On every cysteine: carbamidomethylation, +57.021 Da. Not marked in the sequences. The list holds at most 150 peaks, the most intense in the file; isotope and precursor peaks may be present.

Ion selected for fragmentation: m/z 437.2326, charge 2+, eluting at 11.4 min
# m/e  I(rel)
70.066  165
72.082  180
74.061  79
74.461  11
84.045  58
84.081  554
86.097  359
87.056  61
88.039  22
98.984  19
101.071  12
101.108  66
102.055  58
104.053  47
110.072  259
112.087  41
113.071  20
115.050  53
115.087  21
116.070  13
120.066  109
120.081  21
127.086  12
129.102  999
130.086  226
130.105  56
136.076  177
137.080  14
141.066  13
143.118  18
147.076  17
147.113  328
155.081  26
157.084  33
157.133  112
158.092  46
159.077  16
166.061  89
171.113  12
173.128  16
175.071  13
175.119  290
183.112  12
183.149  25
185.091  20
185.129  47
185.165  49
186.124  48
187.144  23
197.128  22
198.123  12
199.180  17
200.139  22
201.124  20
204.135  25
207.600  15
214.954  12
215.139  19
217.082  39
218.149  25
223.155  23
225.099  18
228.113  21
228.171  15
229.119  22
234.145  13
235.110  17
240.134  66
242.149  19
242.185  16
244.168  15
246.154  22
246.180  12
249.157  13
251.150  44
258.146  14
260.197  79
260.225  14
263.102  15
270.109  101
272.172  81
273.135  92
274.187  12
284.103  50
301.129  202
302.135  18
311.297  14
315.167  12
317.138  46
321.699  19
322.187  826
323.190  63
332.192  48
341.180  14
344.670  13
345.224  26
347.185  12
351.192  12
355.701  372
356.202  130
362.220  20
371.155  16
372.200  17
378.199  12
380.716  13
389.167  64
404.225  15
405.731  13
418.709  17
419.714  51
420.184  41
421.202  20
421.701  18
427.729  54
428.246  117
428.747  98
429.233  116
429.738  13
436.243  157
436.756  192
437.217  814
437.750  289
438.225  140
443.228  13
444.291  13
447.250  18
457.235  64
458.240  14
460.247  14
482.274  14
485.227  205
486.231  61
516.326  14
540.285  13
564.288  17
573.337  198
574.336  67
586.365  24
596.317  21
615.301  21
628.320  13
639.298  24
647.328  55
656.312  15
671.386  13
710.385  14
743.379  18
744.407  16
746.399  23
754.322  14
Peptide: YHLQNAK, probability 0.90
Elemental formula: C39H60N12O11 | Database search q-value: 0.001
Peak annotations: 84.045: Q-NH3 immonium, 84.081: K-NH3 immonium, 86.097: L/I immonium, 87.056: N immonium, 101.071: Q immonium, 101.108: K immonium, 110.072: H immonium, 129.102: y1-H2O, 130.086: y1-NH3, 130.105: y1-H2O iso1, 136.076: Y immonium, 137.080: Y immonium iso1, 147.113: y1, 200.139: y2-H2O, 201.124: y2-NH3, 218.149: y2, 273.135: a2, 301.129: b2, 302.135: b2 iso1, 315.167: y3-NH3, 332.192: y3, 347.185: y6-NH3^2+, 355.701: y6^2+, 356.202: y6^2+ iso1, 443.228: y4-NH3, 460.247: y4, 573.337: y5, 574.336: y5 iso1, 628.320: a5, 656.312: b5, 710.385: y6

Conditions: The sample was digested using trypsin.